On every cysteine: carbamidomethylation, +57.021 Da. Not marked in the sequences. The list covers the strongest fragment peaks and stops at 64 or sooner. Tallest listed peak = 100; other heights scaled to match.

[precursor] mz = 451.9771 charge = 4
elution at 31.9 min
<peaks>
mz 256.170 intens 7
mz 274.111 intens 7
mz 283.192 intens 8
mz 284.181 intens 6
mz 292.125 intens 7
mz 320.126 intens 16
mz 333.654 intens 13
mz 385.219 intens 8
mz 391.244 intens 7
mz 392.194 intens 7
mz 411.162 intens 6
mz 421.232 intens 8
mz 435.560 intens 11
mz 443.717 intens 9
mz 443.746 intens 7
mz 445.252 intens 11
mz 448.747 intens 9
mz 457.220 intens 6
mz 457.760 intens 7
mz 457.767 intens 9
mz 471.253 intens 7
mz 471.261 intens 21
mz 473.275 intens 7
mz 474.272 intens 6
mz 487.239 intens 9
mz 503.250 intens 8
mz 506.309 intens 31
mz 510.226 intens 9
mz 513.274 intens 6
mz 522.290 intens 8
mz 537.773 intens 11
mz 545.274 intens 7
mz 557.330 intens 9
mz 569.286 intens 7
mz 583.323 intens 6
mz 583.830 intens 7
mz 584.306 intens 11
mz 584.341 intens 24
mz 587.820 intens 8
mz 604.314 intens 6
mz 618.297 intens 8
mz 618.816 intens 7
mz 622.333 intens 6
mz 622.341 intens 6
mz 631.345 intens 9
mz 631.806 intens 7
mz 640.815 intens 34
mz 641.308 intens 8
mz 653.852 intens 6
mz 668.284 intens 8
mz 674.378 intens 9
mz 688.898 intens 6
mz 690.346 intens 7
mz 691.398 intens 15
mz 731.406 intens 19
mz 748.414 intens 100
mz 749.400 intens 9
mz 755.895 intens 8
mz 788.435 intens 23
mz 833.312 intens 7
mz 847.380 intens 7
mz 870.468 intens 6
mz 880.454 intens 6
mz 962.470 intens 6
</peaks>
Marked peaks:
y3 +THK: 385.219
y8: 870.468
y12^2: 640.815
y13^2 +V: 690.346
y12-H2O^2: 631.806
Candidates:
#1 VYYVGDTHGSIIDTHK: 90%
Modified residues: none
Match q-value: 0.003
Source protein: Serine/threonine specific protein phosphatases domain-containing protein (NEF87_001228, A0ABY6HNQ9)
Organism: Candidatus Lokiarchaeum
Measured neutral mass: 1803.879 Da
Stretches of unproven order: V1-Y3, G5-H8, G9-D13, T14-K16

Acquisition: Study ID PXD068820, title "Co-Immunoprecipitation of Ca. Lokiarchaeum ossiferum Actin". The biological material was derived from Candidatus Lokiarchaeum ossiferum. Sample details: material: formaldehyde-crosslinked cell lysate; treatment: anti-Lokiactin antibody pull-down; extract: immunoprecipitation, on-bead digest. For digestion, trypsin was used. Instrument for these spectra: timsTOF HT.